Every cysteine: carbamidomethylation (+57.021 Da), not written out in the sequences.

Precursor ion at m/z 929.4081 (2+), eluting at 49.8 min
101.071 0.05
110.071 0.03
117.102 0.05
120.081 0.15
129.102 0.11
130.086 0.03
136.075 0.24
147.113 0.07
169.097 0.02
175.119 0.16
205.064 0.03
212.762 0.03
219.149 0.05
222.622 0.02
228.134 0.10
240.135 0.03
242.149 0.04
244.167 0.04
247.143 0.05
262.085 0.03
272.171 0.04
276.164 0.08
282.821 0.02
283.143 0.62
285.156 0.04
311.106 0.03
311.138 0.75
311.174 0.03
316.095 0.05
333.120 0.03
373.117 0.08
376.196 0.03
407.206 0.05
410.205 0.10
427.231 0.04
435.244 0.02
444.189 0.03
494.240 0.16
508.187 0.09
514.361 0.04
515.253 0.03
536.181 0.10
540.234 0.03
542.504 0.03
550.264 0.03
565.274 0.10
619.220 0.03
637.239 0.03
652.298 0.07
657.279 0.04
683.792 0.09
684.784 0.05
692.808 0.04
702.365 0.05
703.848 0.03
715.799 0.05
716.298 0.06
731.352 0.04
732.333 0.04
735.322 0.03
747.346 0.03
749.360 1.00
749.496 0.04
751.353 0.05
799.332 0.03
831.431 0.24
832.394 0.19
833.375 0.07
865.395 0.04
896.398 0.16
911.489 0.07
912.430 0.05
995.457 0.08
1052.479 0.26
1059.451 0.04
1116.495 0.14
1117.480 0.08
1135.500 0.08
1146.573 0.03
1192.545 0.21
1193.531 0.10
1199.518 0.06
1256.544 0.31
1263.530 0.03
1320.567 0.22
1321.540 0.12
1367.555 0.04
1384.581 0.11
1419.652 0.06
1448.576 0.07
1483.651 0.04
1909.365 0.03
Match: YFVQGM[+15.9949]GYM[+15.9949]PSASMTR (0.99)
Theoretical neutral mass: 1856.7896 Da; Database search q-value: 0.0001; Protein's organism: Homo sapiens; Residues the ladder does not order: Y1-F2, Q4-G5
Identified fragments: 101.071 (immonium Q) | 120.081 (immonium F) | 136.075 (immonium Y) | 175.119 (y1) | 205.064 (internal GM[+15.9949]) | 219.149 (internal FV-CO) | 228.134 (internal VQ) | 247.143 (internal FV) | 262.085 (internal GM[+15.9949]G) | 276.164 (y2) | 283.143 (a2) | 285.156 (internal VQG) | 311.106 (internal YM[+15.9949]) | 311.138 (b2) | 333.120 (internal QGM[+15.9949]) | 407.206 (y3) | 410.205 (b3) | 494.240 (y4) | 565.274 (y5) | 652.298 (y6) | 715.799 (y13-H2O^2) | 716.298 (y13-NH3^2) | 731.352 (y7-H2O) | 732.333 (y7-NH3) | 749.360 (y7) | 799.332 (b7) | 832.394 (y8-CH4SO) | 896.398 (y8) | 995.457 (y9-CH4SO) | 1052.479 (y10-CH4SO) | 1059.451 (y9) | 1116.495 (y10) | 1199.518 (y11-CH4SO) | 1256.544 (y12-CH4SO) | 1263.530 (y11) | 1448.576 (y13)

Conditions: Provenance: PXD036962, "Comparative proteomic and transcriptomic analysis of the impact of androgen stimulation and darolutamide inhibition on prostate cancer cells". This sample is of Homo sapiens origin. Experimental condition: strain: VCaP; material: prostate cancer cell line. Proteolysis was carried out with trypsin. Tandem mass spectra were obtained on Q Exactive Plus by means of HCD fragmentation.